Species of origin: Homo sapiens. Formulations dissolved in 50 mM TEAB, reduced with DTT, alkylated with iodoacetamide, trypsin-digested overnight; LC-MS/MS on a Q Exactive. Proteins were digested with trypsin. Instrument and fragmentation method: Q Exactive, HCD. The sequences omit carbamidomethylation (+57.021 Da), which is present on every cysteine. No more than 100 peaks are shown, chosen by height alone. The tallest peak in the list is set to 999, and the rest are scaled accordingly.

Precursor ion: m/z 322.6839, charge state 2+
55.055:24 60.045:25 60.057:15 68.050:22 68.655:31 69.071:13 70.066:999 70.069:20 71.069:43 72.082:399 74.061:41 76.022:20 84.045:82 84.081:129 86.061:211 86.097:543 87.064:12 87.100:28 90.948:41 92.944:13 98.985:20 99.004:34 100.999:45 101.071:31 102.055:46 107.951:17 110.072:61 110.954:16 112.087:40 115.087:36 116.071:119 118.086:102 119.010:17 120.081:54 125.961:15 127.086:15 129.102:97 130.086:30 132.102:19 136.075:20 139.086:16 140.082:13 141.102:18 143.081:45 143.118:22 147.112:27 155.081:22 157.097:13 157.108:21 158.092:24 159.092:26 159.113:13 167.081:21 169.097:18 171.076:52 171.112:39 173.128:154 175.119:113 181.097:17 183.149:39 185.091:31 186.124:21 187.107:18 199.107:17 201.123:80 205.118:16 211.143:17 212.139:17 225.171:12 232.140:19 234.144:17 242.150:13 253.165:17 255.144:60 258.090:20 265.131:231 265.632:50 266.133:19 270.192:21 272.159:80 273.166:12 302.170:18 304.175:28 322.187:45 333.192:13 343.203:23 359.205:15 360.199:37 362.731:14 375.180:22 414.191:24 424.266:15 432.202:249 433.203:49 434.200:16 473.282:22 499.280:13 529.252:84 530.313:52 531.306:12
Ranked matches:
- TVAAPSV, 30%
Observed mass: 643.353 Da
Matched peaks: 70.066 -> imm P | 72.082 -> imm V | 173.128 -> a2 | 118.086 -> y1 | 272.159 -> b3 | 201.123 -> b2 | 71.069 -> imm P isotope | 74.061 -> a1 | 60.045 -> imm S | 343.203 -> b4 | 187.107 -> y2-18 | 302.170 -> y3 | 205.118 -> y2 | 242.150 -> int VAA